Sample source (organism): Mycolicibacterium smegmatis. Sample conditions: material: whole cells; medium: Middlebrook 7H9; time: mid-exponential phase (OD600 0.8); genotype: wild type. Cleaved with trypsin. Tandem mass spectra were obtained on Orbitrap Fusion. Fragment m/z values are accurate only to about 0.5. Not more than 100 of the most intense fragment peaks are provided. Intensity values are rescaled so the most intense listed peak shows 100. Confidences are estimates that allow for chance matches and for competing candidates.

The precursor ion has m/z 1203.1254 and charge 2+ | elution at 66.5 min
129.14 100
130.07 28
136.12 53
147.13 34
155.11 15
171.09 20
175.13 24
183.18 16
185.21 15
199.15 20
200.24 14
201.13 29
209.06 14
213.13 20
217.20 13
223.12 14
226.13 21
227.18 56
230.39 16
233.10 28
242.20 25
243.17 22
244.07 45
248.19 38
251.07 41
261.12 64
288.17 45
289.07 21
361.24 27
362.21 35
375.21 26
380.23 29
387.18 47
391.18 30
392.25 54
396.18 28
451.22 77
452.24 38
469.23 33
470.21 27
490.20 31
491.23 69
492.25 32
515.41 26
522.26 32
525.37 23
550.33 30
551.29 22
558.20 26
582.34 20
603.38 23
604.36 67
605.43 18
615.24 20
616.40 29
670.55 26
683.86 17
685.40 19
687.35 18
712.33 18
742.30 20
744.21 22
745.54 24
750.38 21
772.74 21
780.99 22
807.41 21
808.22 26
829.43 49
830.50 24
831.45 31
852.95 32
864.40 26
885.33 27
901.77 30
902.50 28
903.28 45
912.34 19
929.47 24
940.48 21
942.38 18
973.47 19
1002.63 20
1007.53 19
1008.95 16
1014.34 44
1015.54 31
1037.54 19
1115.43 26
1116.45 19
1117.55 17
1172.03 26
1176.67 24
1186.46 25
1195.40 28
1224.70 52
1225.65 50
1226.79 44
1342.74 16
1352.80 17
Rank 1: KDGTITAGSASQISDGAAAVIVMNK
ID confidence: 0.99
Alternative assignments: none found
Elemental formula: C100H173N29O37S; Monoisotopic mass: 2404.2268 Da; Error: +3.9 ppm; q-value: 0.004; Protein: Probable acetyl-CoA acetyltransferase (MSMEG_4920, A0R1Y7)
Annotation: {"147.13": "y1", "261.12": "y2", "392.25": "y3", "491.23": "y4", "604.36": "y5", "973.47": "y10", "1002.63": "y21(2+)", "244.07": "b2", "515.41": "b5", "616.40": "b6", "687.35": "b7", "831.45": "b9", "902.50": "b10", "129.14": "y1-H2O", "685.40": "y6-H2O", "226.13": "b2-H2O", "227.18": "b2-NH3", "885.33": "b10-NH3", "605.43": "y5 isotope"}